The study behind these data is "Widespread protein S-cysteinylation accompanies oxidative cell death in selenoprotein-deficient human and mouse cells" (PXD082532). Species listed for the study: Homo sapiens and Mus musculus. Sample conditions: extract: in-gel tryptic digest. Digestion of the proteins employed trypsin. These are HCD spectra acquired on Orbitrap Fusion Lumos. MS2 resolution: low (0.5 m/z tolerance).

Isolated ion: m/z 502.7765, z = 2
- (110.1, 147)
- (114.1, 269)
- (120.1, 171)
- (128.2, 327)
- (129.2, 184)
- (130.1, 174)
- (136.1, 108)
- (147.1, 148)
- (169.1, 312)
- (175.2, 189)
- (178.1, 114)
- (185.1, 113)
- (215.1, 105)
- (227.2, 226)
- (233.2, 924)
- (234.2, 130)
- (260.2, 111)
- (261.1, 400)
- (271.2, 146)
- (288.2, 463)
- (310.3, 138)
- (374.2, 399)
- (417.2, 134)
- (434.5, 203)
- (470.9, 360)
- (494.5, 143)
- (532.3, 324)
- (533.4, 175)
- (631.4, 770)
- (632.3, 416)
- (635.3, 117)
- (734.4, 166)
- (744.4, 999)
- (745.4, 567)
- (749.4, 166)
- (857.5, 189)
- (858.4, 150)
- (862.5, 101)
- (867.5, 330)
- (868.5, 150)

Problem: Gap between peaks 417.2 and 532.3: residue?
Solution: Spacing 115.1 -> aspartate (D), residue mass 115.0.

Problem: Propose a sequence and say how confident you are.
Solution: M[Oxidation]LLVDELR
Certainty: good

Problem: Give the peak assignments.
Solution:
120.1: a1
175.2: y1
233.2: a2
261.1: b2
271.2: y2-NH3
288.2: y2
374.2: b3
417.2: y3
532.3: y4
631.4: y5
632.3: y5 M+1
744.4: y6
745.4: y6 M+1
857.5: y7

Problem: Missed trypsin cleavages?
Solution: No site was missed.